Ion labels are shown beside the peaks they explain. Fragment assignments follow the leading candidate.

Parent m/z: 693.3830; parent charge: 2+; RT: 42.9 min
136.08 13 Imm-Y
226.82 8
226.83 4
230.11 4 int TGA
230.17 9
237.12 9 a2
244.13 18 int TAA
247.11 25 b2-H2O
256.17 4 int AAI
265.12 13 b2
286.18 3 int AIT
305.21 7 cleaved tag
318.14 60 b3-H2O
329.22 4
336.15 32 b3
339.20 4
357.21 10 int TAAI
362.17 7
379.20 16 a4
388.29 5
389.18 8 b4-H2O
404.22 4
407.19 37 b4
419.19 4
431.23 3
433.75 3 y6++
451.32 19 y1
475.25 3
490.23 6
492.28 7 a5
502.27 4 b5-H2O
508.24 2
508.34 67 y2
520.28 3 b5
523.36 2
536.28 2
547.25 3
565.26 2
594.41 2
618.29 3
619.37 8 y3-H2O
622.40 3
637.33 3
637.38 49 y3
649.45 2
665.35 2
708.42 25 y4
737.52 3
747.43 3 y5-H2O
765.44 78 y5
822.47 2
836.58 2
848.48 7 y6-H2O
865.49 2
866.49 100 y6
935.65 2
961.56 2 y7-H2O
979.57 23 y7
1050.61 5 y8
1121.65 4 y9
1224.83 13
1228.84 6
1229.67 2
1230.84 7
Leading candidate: YTAAITGAEGK(+304.21)
Assignment confidence: 0.99
PTMs: a TMTpro tag on K11; Calculated monoisotopic mass: 1384.7523 Da; Cleavages seen: 9 of 10

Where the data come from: Proteolytic enzyme: trypsin. Which instrument? Orbitrap Fusion Lumos.